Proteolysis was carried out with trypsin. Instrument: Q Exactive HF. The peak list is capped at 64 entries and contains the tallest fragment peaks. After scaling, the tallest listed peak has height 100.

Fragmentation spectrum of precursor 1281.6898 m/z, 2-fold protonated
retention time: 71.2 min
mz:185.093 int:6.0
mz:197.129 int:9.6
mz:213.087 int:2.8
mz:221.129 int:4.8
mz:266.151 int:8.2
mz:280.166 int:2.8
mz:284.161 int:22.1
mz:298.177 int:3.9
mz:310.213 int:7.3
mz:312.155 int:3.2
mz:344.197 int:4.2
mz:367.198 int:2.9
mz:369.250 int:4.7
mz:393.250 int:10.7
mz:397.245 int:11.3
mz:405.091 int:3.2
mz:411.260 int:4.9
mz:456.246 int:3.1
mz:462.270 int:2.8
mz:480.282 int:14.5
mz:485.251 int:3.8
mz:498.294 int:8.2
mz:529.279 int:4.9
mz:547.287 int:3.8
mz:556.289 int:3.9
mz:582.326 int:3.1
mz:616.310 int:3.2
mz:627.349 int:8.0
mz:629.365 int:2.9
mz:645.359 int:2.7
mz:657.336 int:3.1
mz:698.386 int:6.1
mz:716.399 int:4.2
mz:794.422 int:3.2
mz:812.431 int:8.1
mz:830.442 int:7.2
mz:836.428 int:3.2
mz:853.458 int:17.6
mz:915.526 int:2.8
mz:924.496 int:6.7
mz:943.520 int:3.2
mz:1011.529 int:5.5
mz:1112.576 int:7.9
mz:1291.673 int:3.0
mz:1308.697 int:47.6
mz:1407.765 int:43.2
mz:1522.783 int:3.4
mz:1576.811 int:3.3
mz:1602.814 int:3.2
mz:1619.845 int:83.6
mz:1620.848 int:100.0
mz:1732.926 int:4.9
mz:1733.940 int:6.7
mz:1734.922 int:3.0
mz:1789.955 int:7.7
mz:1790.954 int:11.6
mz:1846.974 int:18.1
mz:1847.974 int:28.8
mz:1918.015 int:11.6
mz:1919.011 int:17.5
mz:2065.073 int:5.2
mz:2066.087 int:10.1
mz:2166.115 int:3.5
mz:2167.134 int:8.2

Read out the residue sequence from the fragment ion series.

With a charge of 2+, the precursor at m/z 1281.6898 amounts to 2561.365 Da as a neutral molecule.

With water plus a proton (19.018) as the starting point, the y ladder from the C-terminus reads:
y ion 485.251: +466.233 = a stretch that the mass alone does not identify
y ion 556.289: +71.038 = A
y ion 657.336: +101.047 = T
y ion 853.458: +196.122 = a mass that would fit P + V
y ion 924.496: +71.038 = A
y ion 1011.529: +87.033 = S
y ion 1112.576: +101.047 = T
y ion 1308.697: +196.121 = a mass that would fit P + V
y ion 1407.765: +99.068 = V
y ion 1522.783: +115.018 = D
y ion 1619.845: +97.062 = P
y ion 1732.926: +113.081 = L/I
y ion 1789.955: +57.029 = G
y ion 1846.974: +57.019 = G
y ion 1918.015: +71.041 = A
y ion 2065.073: +147.058 = F
y ion 2166.115: +101.042 = T
Subtract the last y ion from the whole peptide (MH+): 396.26 = a stretch that the mass alone does not identify

The b series goes from the N-terminus, and its starting value is a proton (1.007):
b2 185.093: +184.086 = a mass that would fit P + S
b3 284.161: +99.068 = V
b4 397.245: +113.084 = L/I
b5 498.294: +101.049 = T
b6 645.359: +147.065 = F
b7 716.399: +71.040 = A
b ion 830.442: +114.043 = perhaps N, or G + G
b ion 943.520: +113.078 = L/I

Reading, N- to C-terminus: [184.086 Da]VLTFAGGLPDV[196.121 Da]TSA[196.122 Da]TA[466.233 Da] (unresolved stretches are given as masses). Read L as L or I.

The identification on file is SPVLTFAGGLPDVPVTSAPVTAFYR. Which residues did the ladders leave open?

SP accounts for the 184.086 gap (calc. 184.085).
PV accounts for the 196.121 gap (calc. 196.121).
PV accounts for the 196.122 gap (calc. 196.121).
FYR accounts for the 466.233 gap (calc. 466.233).
Calculated mass 2561.353 Da; observed 2561.365 Da.

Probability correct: 99%
Labelled peaks: y15 iso1 1620.848, y15 1619.845, y12 1308.697, y13 1407.765, y18 iso1 1847.974, b3 284.161, y18 1846.974, y7 853.458, y19 iso1 1919.011, b5-H2O 480.282, y19 1918.015, y17 iso1 1790.954, b4 397.245, y20 iso1 2066.087, internal PV 197.129, b5 498.294, y21 iso1 2167.134, b3-H2O 266.151, b9-H2O 812.431, b6-H2O 627.349, y10 1112.576, y17 1789.955, internal PVL 310.213, b9 830.442, y8 924.496, y16 iso1 1733.940, b7-H2O 698.386, b2 185.093, y9 1011.529, y20 2065.073, y16 1732.926, internal PVLT 411.260, a4 369.250, b7 716.399, internal PVT 298.177, y4 556.289, y3 485.251, y21 2166.115, y14 1522.783, y7-NH3 836.428, b10 943.520, internal PDV 312.155, y15-NH3 1602.814, internal PVTSA 456.246, y5 657.336, y12-NH3 1291.673, internal PVLTFA 629.365, a10 915.526, internal PVT-H2O 280.166, internal PD 213.087, b6 645.359